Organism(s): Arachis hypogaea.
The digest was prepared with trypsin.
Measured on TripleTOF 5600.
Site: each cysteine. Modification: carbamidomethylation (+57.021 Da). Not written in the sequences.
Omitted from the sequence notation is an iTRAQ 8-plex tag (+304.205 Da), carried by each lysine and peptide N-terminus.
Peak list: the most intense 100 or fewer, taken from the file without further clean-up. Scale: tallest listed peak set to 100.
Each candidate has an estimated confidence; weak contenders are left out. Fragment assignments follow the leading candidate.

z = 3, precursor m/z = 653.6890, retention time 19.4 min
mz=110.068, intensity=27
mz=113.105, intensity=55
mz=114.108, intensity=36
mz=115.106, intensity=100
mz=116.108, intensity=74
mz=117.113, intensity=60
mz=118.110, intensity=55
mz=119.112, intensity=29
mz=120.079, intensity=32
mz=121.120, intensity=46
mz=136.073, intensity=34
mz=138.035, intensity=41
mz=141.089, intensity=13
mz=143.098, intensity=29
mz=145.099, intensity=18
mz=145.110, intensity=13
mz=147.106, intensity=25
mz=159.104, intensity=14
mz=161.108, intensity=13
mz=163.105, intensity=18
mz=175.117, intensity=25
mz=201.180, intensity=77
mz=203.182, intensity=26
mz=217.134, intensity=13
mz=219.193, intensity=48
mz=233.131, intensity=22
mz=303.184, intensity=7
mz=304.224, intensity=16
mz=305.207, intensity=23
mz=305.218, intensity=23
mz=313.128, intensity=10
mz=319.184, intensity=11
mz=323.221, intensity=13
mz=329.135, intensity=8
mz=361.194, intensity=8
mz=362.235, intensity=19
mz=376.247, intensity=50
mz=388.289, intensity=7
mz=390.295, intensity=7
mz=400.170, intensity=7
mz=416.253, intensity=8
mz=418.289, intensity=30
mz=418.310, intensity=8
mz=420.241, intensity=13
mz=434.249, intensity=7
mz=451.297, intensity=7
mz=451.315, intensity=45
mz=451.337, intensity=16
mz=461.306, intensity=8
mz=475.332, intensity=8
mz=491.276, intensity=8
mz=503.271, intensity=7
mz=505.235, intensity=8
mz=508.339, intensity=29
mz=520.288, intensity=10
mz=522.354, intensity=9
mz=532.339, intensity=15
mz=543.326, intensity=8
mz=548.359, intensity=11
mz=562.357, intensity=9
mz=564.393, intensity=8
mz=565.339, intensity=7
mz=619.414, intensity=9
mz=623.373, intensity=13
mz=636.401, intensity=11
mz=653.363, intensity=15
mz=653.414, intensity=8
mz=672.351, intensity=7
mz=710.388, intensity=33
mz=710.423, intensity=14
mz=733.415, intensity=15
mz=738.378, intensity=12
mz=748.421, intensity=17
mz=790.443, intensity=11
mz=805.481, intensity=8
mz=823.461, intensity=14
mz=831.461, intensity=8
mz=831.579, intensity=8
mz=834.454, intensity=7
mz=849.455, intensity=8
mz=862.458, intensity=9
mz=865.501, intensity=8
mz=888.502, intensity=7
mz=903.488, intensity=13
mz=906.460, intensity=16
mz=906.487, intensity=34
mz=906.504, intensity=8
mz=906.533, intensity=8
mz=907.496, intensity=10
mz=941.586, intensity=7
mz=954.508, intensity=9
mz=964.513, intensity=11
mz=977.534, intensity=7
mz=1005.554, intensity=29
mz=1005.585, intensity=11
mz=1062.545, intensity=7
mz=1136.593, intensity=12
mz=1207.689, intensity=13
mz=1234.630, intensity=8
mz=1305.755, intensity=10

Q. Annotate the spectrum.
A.
ion	m/z
y1 +K	451.315
y2 +G	508.339
y3 +D	623.373
y4 +S	710.388
y6 +ML	954.508
b1 +L	418.289
b2 +N	532.339
b4 +TD	748.421
b5 +T	849.455
b6 +G	906.487
b7 +V	1005.554
b8 +M	1136.593
y3-18^2	303.184
y5-18	805.481
b5-18	831.461
a1	390.295
reporter	113.105
reporter	114.108
reporter	115.106
reporter	116.108
reporter	117.113
reporter	118.110
reporter	119.112
reporter	121.120
b6+i	907.496

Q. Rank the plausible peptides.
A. LNTDTGVMLSDGK - secure

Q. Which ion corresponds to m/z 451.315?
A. At m/z 451.315 the ion is y1, which denotes the last residue (K), charge 1+.

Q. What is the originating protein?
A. Alcohol dehydrogenase 1 (Ahy_B08g094338, A0A444Y8L6), residues 121 to 133.